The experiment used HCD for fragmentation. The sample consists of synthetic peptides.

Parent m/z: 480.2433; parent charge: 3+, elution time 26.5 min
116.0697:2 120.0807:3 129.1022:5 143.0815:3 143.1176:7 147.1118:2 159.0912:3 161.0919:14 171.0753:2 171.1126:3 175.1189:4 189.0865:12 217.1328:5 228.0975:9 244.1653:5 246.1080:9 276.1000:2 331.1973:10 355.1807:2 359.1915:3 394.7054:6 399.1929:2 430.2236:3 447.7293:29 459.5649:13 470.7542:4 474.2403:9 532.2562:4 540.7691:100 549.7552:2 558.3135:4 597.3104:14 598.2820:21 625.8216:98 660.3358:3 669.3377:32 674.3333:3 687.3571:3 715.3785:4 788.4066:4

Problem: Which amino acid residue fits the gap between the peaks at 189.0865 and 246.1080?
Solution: The spacing comes out at 57.0215. That corresponds to glycine (G), residue mass 57.0215.

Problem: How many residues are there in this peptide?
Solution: 13 residues.

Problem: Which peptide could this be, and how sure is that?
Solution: TSGIWGQGYSRAR (almost certain)

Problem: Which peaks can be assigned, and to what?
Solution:
143.1176 GI-CO internal
159.0912 imm W
161.0919 a_2
171.0753 b_2-H2O
171.1126 GI internal
175.1189 y_1
189.0865 b_2
228.0975 b_3-H2O
246.1080 b_3
331.1973 a_4
359.1915 b_4
447.7293 y_8²⁺
474.2403 parent-H2O³⁺
532.2562 y_9-NH3²⁺
540.7691 y_9²⁺
597.3104 y_10²⁺
625.8216 y_11²⁺
660.3358 y_12-H2O²⁺
669.3377 y_12²⁺

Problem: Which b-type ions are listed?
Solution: b2, b3 and b4.